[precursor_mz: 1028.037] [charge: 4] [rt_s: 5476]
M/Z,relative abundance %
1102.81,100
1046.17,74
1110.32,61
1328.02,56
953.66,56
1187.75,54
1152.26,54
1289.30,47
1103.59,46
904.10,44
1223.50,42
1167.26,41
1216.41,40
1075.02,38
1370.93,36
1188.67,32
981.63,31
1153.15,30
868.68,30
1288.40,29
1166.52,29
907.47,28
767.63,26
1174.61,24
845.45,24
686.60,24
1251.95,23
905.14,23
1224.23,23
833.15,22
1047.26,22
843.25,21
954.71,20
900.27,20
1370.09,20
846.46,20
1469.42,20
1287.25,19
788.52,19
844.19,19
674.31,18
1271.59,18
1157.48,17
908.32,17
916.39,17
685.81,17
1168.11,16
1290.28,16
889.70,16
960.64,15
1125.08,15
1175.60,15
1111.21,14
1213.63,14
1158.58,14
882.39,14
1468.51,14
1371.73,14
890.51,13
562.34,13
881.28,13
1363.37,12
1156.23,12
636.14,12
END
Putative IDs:
1. KGNYAERVGAGAPVYMAAVLEYLTAEILELAGNAARDNK, almost certain
Modifications: none
Molecular formula: C181H290N50O57S
Theoretical neutral mass: 4108.1052 Da
Explained intensity: 51%
Bonds covered: 18 of 38
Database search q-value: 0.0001
Observed mass: 4108.119 Da
Stretches of unproven order: G2-Y4, A5-A12, P13-V14, L23-E26, E29-L30, A34-K39
Fragment assignments: {"y6": 674.31, "b14++": 685.81, "b15++": 767.63, "y7": 788.52, "b16++": 833.15, "y8": 845.45, "b17++": 868.68, "b18++": 904.10, "y9": 916.39, "b19++": 953.66, "y18++": 981.63, "y19++": 1046.17, "b21++": 1075.02, "y20++": 1102.81, "y21++": 1152.26, "b22++": 1156.23, "y11": 1158.58, "b12": 1174.61, "b12 isotope": 1175.60, "y22++": 1187.75, "y35+++": 1216.41, "y23++": 1223.50, "y12 or b13": 1271.59, "y38+++": 1328.02, "b26++": 1363.37, "y25++": 1370.09, "y27++": 1468.51}

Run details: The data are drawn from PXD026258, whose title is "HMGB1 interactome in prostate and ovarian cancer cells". Organism of origin: Homo sapiens. Sample conditions: material: cancer cells. The digestion used trypsin. The peptide ions were fragmented by CID; the mass spectrometer was LTQ Orbitrap Velos. Expect fragment mass errors of up to 0.5 m/z.